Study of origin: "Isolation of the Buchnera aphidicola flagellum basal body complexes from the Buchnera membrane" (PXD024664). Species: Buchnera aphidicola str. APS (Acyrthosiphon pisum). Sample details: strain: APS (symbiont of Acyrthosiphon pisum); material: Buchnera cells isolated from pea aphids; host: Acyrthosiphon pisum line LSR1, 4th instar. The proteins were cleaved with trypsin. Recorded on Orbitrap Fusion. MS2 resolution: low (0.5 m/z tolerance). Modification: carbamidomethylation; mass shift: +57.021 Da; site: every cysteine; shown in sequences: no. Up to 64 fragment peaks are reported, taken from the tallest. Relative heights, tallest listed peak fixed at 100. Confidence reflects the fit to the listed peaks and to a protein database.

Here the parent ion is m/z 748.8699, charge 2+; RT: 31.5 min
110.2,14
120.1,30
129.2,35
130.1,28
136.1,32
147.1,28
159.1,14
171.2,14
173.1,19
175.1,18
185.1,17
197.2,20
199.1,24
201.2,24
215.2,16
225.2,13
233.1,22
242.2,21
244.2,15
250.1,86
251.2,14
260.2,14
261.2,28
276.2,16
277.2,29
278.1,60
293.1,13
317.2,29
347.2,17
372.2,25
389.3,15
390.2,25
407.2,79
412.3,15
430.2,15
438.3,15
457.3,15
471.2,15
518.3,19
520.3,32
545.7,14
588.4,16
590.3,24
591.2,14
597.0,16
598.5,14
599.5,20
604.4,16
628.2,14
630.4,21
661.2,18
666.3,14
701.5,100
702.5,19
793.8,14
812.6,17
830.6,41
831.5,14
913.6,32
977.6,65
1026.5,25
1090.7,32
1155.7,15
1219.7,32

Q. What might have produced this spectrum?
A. NYEIM(ox)EPSSIGLK - 99%

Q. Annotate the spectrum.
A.
- y1-H2O, 129.2
- immonium Y, 136.1
- y1, 147.1
- y2-H2O, 242.2
- a2, 250.1
- b2-H2O, 260.2
- b2-NH3, 261.2
- b2, 278.1
- y3, 317.2
- b3-NH3, 390.2
- b3, 407.2
- y4-H2O, 412.3
- y4, 430.2
- b4, 520.3
- y6, 604.4
- y7, 701.5
- y7 13C, 702.5
- y8, 830.6
- y8 13C, 831.5
- y9, 977.6
- y10, 1090.7
- y11, 1219.7

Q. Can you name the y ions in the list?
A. y1, y3, y4, y6, y7, y8, y9, y10 and y11.

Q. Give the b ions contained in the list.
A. b2, b3 and b4.